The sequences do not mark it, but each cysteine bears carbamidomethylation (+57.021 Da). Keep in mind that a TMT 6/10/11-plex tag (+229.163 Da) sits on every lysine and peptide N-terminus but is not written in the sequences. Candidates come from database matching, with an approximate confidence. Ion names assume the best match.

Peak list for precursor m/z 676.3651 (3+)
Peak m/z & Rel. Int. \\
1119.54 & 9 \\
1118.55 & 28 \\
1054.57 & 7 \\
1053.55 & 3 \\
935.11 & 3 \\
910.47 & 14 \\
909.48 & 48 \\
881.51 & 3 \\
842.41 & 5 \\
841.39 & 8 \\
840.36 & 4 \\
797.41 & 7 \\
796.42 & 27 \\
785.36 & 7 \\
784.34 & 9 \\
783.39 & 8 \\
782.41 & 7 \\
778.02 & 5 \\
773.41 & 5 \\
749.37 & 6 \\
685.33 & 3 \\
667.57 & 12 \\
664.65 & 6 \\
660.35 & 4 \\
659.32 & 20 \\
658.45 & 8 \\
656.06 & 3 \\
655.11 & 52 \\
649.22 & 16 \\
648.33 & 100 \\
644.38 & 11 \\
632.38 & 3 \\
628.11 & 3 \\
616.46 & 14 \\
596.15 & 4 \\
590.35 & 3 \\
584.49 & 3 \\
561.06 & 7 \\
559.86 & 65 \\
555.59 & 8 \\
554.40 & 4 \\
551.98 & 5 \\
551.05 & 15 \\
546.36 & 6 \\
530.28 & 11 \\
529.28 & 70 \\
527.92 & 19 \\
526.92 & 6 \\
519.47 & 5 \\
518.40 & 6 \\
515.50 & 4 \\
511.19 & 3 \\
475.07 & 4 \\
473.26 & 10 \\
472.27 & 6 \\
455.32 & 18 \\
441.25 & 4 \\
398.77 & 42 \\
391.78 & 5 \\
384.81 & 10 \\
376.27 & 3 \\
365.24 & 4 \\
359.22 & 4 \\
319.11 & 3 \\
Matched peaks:
376.27 → y_1+
473.26 → y_2+
530.28 → y_3+
644.38 → y_4+
773.41 → y_5+
511.19 → y_7++
1118.55 → y_8+
559.86 → y_8++
616.46 → y_9++
546.36 → b_3+
659.32 → b_4+
796.42 → b_5+
398.77 → b_5++
909.48 → b_6+
554.40 → b_8++
749.37 → b_11++
778.02 → b_12++
359.22 → y_1-NH3+
529.28 → b_3-NH3+
881.51 → a_6+
455.32 → y_2-H2O+ or b_6++
660.35 → b_4+ 13C
797.41 → b_5+ 13C
910.47 → b_6+ 13C
1119.54 → y_8+ 13C
Hits: {"GQMLHIPTM(ox)ENGPK": "confident"}
PTMs: oxidation on M9 | Source protein: Branched-chain-amino-acid aminotransferase, cytosolic (Bcat1, P24288) | Position in protein: 347-360 | Observed mass: 2026.073 Da | Stretches of unproven order: G1-M3

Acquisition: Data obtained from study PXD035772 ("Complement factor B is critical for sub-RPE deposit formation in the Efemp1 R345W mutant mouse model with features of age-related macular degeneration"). Sample source (organism): Mus musculus. The protease used was trypsin. Spectra were acquired by CID fragmentation; the instrument was Orbitrap Fusion Lumos. Fragments were measured at unit resolution, so match them within 0.5 m/z.